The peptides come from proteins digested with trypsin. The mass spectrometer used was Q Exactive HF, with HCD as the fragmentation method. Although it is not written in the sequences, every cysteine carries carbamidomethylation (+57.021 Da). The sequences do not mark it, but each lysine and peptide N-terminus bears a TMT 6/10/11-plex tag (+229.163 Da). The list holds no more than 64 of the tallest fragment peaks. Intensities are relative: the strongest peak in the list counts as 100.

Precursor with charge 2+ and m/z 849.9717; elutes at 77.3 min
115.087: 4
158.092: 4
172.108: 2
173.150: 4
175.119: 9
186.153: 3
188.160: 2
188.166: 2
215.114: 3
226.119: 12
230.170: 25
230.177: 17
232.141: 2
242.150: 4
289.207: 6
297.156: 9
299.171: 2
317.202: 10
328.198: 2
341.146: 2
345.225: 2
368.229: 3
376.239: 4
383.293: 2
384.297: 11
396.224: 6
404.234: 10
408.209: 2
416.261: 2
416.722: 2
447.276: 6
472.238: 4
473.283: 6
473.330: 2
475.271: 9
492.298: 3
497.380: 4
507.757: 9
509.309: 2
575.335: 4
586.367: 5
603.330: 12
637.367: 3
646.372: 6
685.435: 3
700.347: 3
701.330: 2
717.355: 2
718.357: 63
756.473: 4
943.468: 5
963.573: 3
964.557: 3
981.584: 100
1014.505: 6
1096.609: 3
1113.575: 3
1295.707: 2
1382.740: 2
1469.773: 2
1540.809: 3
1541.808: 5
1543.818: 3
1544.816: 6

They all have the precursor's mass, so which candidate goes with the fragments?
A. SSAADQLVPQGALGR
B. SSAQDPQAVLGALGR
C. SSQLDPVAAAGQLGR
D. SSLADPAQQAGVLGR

Selected: B, SSAQDPQAVLGALGR.

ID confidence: near certain, 99%
Assignments:
y_1 +R	175.119
y_2 +G	232.141
y_3 +L	345.225
y_4 +A	416.261
y_5 +G	473.283
y_6 +L	586.367
y_7 +V	685.435
y_8 +A	756.473
y_10 +PQ	981.584
y_11 +D	1096.609
y_13 +AQ	1295.707
y_14 +S	1382.740
b_1 +S	317.202
b_2 +S	404.234
b_3 +A	475.271
b_4 +Q	603.330
b_5 +D	718.357
b_7 +PQ	943.468
b_8 +A	1014.505
b_9 +V	1113.575
y_1-NH3	158.092
y_2-NH3	215.114
y_3-NH3	328.198
y_10-NH3	964.557
b_5-H2O	700.347
b_5-NH3	701.330
a_1	289.207
a_2	376.239
a_3	447.276
a_4	575.335
int PQ	226.119
int LGA	242.150
int PQA	297.156
int QAV	299.171
int QDP	341.146
int PQAV	396.224
int PQAVL	509.309
cleaved tag	230.170